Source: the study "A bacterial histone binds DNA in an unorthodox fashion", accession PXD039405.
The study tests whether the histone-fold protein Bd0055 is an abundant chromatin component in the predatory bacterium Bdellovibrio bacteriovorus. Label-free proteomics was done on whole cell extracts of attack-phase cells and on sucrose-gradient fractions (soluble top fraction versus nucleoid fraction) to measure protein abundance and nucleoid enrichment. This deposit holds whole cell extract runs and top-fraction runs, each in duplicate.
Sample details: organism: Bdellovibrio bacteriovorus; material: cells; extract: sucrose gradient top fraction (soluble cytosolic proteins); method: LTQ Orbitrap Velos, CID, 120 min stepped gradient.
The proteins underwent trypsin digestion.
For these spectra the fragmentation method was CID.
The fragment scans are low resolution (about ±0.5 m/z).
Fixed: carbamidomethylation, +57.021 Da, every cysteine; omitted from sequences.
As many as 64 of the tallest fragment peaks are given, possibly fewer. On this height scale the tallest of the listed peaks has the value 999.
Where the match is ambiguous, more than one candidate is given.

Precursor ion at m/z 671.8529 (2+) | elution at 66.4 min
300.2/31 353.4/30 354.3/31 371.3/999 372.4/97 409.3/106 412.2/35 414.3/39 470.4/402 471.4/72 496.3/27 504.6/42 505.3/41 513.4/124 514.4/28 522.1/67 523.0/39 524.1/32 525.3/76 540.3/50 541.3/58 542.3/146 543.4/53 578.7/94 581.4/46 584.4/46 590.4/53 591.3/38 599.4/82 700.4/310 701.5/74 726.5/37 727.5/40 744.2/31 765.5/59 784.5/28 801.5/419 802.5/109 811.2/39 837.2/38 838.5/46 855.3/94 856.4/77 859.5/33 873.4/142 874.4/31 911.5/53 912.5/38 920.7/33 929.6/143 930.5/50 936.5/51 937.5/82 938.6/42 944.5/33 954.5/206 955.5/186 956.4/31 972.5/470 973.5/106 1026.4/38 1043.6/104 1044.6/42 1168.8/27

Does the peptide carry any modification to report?
No modifications to list.

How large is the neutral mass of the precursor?
1341.691 Da, i.e. (m/z − 1.00728) × 2.

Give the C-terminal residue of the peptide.
The residue is arginine (R).

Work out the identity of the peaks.
y3 +PVR = 371.3, y4 +V = 470.4, y5 +E = 599.4, y6 +T = 700.4, y7 +T = 801.5, y8 +Q = 929.6, y9 +N = 1043.6, b3 +ADI = 300.2, b4 +N = 414.3, b5 +Q = 542.3, b8 +TTE = 873.4, b9 +V = 972.5, b11 +PV = 1168.8, y3-H2O = 353.4, y3-NH3 = 354.3, y5-H2O = 581.4, y7-NH3 = 784.5, y8-H2O = 911.5, y9-H2O++ = 513.4, b5-NH3 = 525.3, b7-H2O = 726.5, b7-NH3 = 727.5, b8-H2O = 855.3, b9-H2O = 954.5, a9 = 944.5, y3 13C = 372.4, y4 13C = 471.4, b5 13C = 543.4, y6 13C = 701.5, y7 13C = 802.5, b8 13C = 874.4, y8 13C = 930.5, b9 13C = 973.5, y9 13C = 1044.6

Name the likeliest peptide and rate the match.
ADINQTTEVPVR (confidence 99%)

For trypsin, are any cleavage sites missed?
Count: 0.

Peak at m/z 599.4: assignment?
m/z 599.4 represents y5, namely the last 5 residues (EVPVR), charge 1+.

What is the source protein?
Fimbrial assembly protein (B9G79_14180, A0A1Z3NAY5, Bdellovibrio bacteriovorus), residues 573 to 584 (other genes whose proteins hold it: 1).